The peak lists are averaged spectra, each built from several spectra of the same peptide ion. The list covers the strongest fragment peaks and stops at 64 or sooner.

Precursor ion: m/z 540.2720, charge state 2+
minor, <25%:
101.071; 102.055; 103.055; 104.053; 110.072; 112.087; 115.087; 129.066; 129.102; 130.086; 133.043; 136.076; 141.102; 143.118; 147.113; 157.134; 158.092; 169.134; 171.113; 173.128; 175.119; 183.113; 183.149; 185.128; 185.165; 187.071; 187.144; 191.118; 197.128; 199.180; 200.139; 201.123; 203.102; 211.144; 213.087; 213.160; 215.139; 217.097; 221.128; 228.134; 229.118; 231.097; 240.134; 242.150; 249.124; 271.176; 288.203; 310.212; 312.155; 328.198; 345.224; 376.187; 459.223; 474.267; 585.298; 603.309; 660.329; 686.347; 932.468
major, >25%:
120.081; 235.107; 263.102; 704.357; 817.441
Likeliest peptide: FDITEEGLR (confidence 99%)
PTMs: none
Formula: C47H74N12O17
Matched intensity: 69%
Protein: RecBCD enzyme subunit RecC (recC, P07648)
Protein's organism: Escherichia coli
Fragment ions: Imm-E 102.055; Imm-R-NH3 112.087; Imm-F 120.081; internal GL-CO 143.118; y1-NH3 158.092; internal GL 171.113; y1 175.119; internal EG 187.071; internal IT-CO 187.144; internal IT-H2O 197.128; internal DI-CO 201.123; internal TE-CO 203.102; internal TE-H2O 213.087; internal IT 215.139; internal DI 229.118; internal TE 231.097; a2 235.107; b2 263.102; y2-NH3 271.176; y2 288.203; y3-NH3 328.198; y3 345.224; b3 376.187; b4-H2O 459.223; y4 474.267; y5-H2O 585.298; y5 603.309; y6-H2O 686.347; y6 704.357; y7 817.441; y8 932.468

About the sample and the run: The biological source of the sample is Escherichia coli. The peptide ions were fragmented by HCD.